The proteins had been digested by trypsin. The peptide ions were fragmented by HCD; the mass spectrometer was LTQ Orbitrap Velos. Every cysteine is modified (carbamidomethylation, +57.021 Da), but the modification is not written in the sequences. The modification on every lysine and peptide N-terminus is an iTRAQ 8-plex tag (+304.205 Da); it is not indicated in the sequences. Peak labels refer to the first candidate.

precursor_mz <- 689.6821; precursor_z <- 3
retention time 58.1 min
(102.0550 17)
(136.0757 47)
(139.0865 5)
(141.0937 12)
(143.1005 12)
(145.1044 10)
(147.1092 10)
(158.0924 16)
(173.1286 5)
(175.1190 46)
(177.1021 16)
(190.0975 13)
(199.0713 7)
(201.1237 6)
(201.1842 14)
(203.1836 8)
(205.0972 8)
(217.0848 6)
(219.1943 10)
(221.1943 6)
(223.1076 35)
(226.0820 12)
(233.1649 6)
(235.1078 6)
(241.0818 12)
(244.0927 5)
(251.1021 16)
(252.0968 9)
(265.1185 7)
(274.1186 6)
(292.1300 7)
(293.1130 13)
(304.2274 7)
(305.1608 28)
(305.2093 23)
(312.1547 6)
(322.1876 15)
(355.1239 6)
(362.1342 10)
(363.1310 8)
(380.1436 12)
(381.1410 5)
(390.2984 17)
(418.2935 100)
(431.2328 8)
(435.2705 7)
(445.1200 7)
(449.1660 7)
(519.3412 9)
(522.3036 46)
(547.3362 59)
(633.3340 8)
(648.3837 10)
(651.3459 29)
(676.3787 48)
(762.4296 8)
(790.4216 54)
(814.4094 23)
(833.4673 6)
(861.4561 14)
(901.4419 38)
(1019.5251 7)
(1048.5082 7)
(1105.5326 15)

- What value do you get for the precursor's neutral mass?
  The value is 2066.024 Da, the product of (m/z − 1.00728) and 3.

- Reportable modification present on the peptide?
  No, none to report.

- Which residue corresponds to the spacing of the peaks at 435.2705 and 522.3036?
  The gap is 87.0331, which matches serine (S), residue mass 87.0320.

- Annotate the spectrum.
  y1 = 175.1190, y2 = 322.1876, y3 = 435.2705, y4 = 522.3036, y5 = 651.3459, y6 = 814.4094, y7 = 901.4419, y8 = 1048.5082, y9 = 1105.5326, b1 = 418.2935, b2 = 547.3362, b3 = 676.3787, b4 = 790.4216, b5 = 861.4561, b7 = 1019.5251, y1-NH3 = 158.0924, y2-NH3 = 305.1608, y5-H2O = 633.3340, a1 = 390.2984, a2 = 519.3412, a3 = 648.3837, a4 = 762.4296, a5 = 833.4673, SL-CO internal = 173.1286, GF-CO internal = 177.1021, ES-H2O internal = 199.0713, SL internal = 201.1237, GF internal = 205.0972, ES internal = 217.0848, SY-CO internal = 223.1076, EN-H2O internal = 226.0820, FS internal = 235.1078, EN internal = 244.0927, SY internal = 251.1021, YE-CO internal = 265.1185, GFS-H2O internal = 274.1186, GFS internal = 292.1300, YE internal = 293.1130, SYE-H2O internal = 362.1342, SYE internal = 380.1436, E immonium = 102.0550, Y immonium = 136.0757, whole tag = 305.2093, SYE internal iso1 = 381.1410

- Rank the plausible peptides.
  1. IEENATGFSYESLFR (0.99)

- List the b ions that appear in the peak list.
  b1, b2, b3, b4, b5 and b7.

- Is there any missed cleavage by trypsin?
  No.

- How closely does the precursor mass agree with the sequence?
  Theory gives m/z 689.6827; the error is then -0.9 ppm.

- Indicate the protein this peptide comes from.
  MIT domain-containing protein 1 (Mitd1, Q5I0J5, Rattus norvegicus), residues 94 to 108.